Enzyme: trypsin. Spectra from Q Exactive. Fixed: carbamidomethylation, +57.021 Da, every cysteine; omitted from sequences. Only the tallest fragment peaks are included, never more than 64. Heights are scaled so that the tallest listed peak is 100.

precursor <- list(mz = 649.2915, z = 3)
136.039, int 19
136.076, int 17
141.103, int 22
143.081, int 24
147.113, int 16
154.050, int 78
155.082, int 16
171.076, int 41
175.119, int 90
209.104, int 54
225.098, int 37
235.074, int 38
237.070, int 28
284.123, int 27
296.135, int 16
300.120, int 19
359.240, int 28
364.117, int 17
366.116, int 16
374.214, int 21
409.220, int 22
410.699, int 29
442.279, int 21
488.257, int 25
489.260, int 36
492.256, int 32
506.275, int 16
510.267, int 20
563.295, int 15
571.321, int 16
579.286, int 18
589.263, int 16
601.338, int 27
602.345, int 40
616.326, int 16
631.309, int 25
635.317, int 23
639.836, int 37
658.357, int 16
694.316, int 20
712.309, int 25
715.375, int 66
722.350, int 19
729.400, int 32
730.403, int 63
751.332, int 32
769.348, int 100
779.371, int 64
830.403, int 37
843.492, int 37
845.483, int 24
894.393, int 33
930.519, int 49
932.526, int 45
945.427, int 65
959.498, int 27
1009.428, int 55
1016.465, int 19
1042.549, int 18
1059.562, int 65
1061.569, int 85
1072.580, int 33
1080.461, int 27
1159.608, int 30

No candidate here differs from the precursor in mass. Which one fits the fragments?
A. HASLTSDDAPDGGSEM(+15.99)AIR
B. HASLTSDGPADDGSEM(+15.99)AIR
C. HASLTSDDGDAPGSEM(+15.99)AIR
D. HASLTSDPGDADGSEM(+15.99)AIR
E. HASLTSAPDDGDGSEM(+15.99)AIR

Best fit: B

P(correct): 99%
Peak identities: 175.119 -> y1, 209.104 -> b2, 284.123 -> internal PAD, 296.135 -> b3, 359.240 -> y3, 364.117 -> internal SEM(+15.99), 409.220 -> b4, 442.279 -> y4-64, 492.256 -> b5-18, 506.275 -> y4, 510.267 -> b5, 571.321 -> y5-64, 579.286 -> b6-18, 589.263 -> y11^2, 635.317 -> y5, 694.316 -> b7-18, 715.375 -> y7-64, 722.350 -> y6, 751.332 -> b8-18, 769.348 -> b8, 779.371 -> y7, 830.403 -> y8-64, 894.393 -> y8, 945.427 -> y9-64, 1009.428 -> y9, 1016.465 -> y10-64, 1080.461 -> y10